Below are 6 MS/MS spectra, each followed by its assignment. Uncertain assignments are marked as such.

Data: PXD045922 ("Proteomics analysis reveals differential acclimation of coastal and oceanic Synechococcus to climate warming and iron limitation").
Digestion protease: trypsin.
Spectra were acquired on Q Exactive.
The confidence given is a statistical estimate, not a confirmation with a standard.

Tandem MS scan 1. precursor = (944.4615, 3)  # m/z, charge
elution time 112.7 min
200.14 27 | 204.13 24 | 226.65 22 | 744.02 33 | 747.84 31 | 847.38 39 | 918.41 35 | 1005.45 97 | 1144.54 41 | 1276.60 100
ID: EM(+15.99)AKPIADSNAIAQVGTISAGNDEEVGK
Posterior probability: 0.60
Labelled peaks:
200.14 int AK
204.13 y2
847.38 y8
918.41 y9
1005.45 y10
1144.54 b11
1276.60 y13

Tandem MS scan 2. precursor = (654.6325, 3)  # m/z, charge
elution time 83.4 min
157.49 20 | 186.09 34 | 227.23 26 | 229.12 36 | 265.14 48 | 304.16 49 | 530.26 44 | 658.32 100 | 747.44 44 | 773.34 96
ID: GQAEVQNYADIDGAPEER
Posterior probability: 0.90
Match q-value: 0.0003
Labelled peaks:
186.09 b2
229.12 int EV
304.16 y2
530.26 y4
658.32 y6
773.34 y7

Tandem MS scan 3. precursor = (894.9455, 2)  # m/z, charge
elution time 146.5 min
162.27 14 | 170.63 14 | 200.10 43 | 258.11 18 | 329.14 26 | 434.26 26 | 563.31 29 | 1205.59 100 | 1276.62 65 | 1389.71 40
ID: AAGAELAGEEDLVESISK
Posterior probability: 0.90
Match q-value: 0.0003
Labelled peaks:
200.10 b3
258.11 int GAE
329.14 int AGAE
434.26 y4
563.31 y5
1205.59 y11
1276.62 y12
1389.71 y13

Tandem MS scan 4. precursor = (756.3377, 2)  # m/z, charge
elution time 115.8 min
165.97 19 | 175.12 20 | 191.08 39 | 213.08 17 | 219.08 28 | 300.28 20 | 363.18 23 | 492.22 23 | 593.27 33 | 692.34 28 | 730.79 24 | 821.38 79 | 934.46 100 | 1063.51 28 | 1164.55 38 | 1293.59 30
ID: SMETELEVTEGMR
Posterior probability: 0.99
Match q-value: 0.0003
Labelled peaks:
175.12 y1
191.08 a2
219.08 b2
363.18 y3
492.22 y4
593.27 y5
692.34 y6
821.38 y7
934.46 y8
1063.51 y9
1164.55 y10
1293.59 y11

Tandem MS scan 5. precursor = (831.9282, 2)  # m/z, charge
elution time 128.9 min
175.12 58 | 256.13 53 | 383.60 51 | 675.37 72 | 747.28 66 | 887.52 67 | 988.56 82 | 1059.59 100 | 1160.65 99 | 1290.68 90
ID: AGDGTTTATVLAQAMVR
Posterior probability: 0.90
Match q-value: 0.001
Labelled peaks:
175.12 y1
675.37 y6
887.52 y8
988.56 y9
1059.59 y10
1160.65 y11

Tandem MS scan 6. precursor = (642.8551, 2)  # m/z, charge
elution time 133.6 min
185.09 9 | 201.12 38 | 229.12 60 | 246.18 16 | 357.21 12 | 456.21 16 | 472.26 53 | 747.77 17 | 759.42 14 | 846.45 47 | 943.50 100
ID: LDLPSGVDIEVK
Posterior probability: 0.90
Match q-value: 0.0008
Labelled peaks:
185.09 int PS
201.12 a2
229.12 b2
246.18 y2
357.21 y3-H2O
456.21 int PSGVD
472.26 y9++
759.42 y7
846.45 y8
943.50 y9